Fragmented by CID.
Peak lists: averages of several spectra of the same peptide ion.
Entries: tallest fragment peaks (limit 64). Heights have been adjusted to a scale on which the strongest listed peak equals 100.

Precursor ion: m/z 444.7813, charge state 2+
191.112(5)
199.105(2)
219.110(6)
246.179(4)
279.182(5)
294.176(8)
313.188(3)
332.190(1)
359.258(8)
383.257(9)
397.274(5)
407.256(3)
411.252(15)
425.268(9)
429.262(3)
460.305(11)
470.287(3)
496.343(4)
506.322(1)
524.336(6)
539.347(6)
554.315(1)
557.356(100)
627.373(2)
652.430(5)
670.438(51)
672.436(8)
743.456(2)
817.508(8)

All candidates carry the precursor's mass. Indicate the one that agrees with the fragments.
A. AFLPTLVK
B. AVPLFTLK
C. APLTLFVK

It is A, AFLPTLVK. The b and y ions that match come to 9 for A, 1 for B and 3 for C.

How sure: 99%
Annotation:
mz,ion
246.179,y2
359.258,y3
460.305,y4
557.356,y5
279.182,y5^2+
670.438,y6
817.508,y7
219.110,b2
332.190,b3
539.347,y5-H2O
652.430,y6-H2O
191.112,a2
199.105,internal-PT
411.252,internal-PTLV
425.268,internal-LPTL